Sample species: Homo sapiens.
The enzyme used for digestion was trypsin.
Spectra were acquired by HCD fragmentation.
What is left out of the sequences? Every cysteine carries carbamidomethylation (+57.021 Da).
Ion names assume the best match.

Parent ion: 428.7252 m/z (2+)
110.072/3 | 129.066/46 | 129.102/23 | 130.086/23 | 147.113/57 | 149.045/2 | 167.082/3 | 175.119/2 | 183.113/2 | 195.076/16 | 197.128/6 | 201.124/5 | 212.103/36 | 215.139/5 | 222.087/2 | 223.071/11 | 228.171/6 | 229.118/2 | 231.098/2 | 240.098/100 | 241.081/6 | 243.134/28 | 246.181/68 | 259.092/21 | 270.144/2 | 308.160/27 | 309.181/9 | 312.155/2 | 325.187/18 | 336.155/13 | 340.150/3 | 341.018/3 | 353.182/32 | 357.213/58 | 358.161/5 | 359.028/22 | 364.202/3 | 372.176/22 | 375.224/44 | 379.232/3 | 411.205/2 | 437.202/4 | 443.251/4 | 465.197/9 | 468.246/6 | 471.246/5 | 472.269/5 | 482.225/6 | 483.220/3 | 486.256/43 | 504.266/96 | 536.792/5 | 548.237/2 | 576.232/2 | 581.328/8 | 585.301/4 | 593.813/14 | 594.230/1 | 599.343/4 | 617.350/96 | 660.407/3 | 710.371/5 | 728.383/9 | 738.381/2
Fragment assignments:
147.113	y1
246.181	y2
375.224	y3
504.266	y4
617.350	y5
309.181	y5++
240.098	b2
353.182	b3
482.225	b4
129.102	y1-H2O
130.086	y1-NH3
228.171	y2-H2O
357.213	y3-H2O
486.256	y4-H2O
599.343	y5-H2O
728.383	y6-NH3
364.202	y6-H2O++
222.087	b2-H2O
223.071	b2-NH3
336.155	b3-NH3
465.197	b4-NH3
212.103	a2
325.187	a3
201.124	internal EV-CO
215.139	internal LE-CO
229.118	internal EV
231.098	internal EE-CO
241.081	internal EE-H2O
243.134	internal LE
259.092	internal EE
340.150	internal EEV-H2O
358.161	internal EEV
372.176	internal LEE
471.246	internal LEEV
What it could be:
1. (pyro)-QQLEEVK	very high, 99%
PTMs: cyclisation to pyroglutamate on the N-terminus; Molecular formula: C37H61N9O14; Calculated monoisotopic mass: 855.4338 Da; Share of listed intensity explained: 81%; Cleavages seen: 5 of 6; Observed mass: 855.436 Da; Order not fixed by the main ion series: Q1-Q2